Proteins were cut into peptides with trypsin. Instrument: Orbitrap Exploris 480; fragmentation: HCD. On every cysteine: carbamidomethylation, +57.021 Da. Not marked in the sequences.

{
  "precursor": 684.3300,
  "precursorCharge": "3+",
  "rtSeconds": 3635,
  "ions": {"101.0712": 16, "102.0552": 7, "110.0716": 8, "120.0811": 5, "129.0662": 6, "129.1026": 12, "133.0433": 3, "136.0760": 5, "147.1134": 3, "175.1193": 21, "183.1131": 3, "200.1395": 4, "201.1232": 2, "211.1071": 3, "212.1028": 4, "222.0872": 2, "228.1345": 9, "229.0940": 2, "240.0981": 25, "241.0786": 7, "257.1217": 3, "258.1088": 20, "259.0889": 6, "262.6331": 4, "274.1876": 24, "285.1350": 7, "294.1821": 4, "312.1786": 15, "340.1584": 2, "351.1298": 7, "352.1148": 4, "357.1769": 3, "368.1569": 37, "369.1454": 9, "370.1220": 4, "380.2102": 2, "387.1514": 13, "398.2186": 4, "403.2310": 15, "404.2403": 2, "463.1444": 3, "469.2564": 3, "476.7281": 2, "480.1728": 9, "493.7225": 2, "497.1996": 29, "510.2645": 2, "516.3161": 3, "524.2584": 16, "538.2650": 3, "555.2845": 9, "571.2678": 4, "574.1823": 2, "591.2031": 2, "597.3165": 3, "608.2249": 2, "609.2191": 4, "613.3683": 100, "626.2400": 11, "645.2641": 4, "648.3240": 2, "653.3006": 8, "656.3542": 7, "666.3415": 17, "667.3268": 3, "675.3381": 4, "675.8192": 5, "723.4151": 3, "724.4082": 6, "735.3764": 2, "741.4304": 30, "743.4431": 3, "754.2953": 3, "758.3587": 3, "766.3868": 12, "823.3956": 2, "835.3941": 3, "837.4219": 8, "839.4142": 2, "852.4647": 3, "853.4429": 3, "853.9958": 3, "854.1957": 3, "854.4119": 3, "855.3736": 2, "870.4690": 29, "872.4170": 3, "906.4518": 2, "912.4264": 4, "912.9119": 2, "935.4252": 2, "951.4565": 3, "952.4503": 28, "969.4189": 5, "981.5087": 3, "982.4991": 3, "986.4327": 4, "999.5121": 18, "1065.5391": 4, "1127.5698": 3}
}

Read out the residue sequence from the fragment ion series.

Taking the precursor at m/z 684.3300 with its charge of 3+, we get a neutral mass of 2049.968 Da.

y series (read from the C-terminus; start 19.018, water plus a proton):
y1 175.1193: +156.1015 = R
y2 312.1786: +137.0593 = H
y4 524.2584: +212.0798 = a gap that could be D + P
y5 653.3006: +129.0422 = E
y6 766.3868: +113.0862 = L/I
y7 837.4219: +71.0351 = A
y8 952.4503: +115.0284 = maybe D
y9 1065.5391: +113.0888 = L/I
Beyond the last y ion, up to the whole peptide (MH+): 985.44 = unidentified residues

Reading the b ions from the N-terminus, with a proton (1.007) as the start:
b2 228.1345: +227.1272 = a gap that could be A + R, or L/I + N, or Q + V
b3 357.1769: +129.0424 = E
b5 645.2641: +288.0872 = a gap that could be C(+57.02) + Q
b6 758.3587: +113.0946 = L/I
b8 986.4327: +228.0740 = a gap that could be M + P, or N + N

Putting the steps together: (227.1272 Da)E(288.0872 Da)L(228.0740 Da)L(115.0284 Da)ALE(212.0798 Da)HR. This is not a full sequence. Leu and Ile weigh the same, so both are written L.

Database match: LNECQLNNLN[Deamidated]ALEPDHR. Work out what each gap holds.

LN accounts for the 227.1272 gap (calc. 227.127).
C[Carbamidomethyl]Q accounts for the 288.0872 gap (calc. 288.089).
NN accounts for the 228.0740 gap (calc. 228.086).
N[Deamidated] accounts for the 115.0284 gap (calc. 115.027).
PD accounts for the 212.0798 gap (calc. 212.080).
Its calculated mass is 2049.954 Da, and the precursor gives 2049.968.

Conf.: 99%
Peak annotations: y1 at 175.1193; y2 at 312.1786; y4 at 524.2584; y4^2 at 262.6331; y5 at 653.3006; y6 at 766.3868; y7 at 837.4219; y8 at 952.4503; y8^2 at 476.7281; y9 at 1065.5391; y15^2 at 912.4264; b2 at 228.1345; b3 at 357.1769; b5 at 645.2641; b6 at 758.3587; b8 at 986.4327; y8-NH3 at 935.4252; b2-NH3 at 211.1071; b7-NH3 at 855.3736; b8-NH3 at 969.4189; a2 at 200.1395; immonium Q at 101.0712; immonium E at 102.0552; immonium H at 110.0716; immonium C(cam) at 133.0433